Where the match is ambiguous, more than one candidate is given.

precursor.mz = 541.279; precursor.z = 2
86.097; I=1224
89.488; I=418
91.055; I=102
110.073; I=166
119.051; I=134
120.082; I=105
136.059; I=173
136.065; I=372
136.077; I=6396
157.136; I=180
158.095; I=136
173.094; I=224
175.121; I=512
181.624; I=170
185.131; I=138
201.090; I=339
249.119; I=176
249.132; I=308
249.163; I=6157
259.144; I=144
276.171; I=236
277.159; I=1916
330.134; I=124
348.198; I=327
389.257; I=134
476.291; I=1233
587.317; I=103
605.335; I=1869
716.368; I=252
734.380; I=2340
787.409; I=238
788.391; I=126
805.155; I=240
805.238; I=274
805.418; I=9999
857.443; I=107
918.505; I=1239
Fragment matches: {"y7": 805.418, "immonium Y": 136.077, "a2": 249.163, "y6": 734.380, "b2": 277.159, "y5": 605.335, "y8": 918.505, "y4": 476.291, "immonium L/I": 86.097, "y1": 175.121, "int(AE)": 201.090, "b3": 348.198, "y6-H2O": 716.368, "y7-H2O": 787.409, "y2": 276.171, "int(AE-CO)": 173.094, "int(LA-CO)": 157.136, "int(LA)": 185.131, "y1-NH3": 158.095, "y3": 389.257, "b7-H2O": 788.391, "int(AEE)": 330.134}
Top candidate: YLAEESLTR
ID confidence: 99%
Next best: none found
Molecular formula: C47H76N12O17
Intensity explained: 92%
Bond coverage: 8 of 8
Precursor neutral mass: 1080.543 Da

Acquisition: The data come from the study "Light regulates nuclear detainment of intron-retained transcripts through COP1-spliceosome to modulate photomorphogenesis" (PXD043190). Sample origin: Arabidopsis thaliana. Experimental condition: genotype: DCS2 overexpression (YFP tag); treatment: immunoprecipitation bait DCS2 (YFP tag). Proteins were proteolysed with trypsin. Tandem mass spectra were obtained on Orbitrap Fusion by means of HCD fragmentation.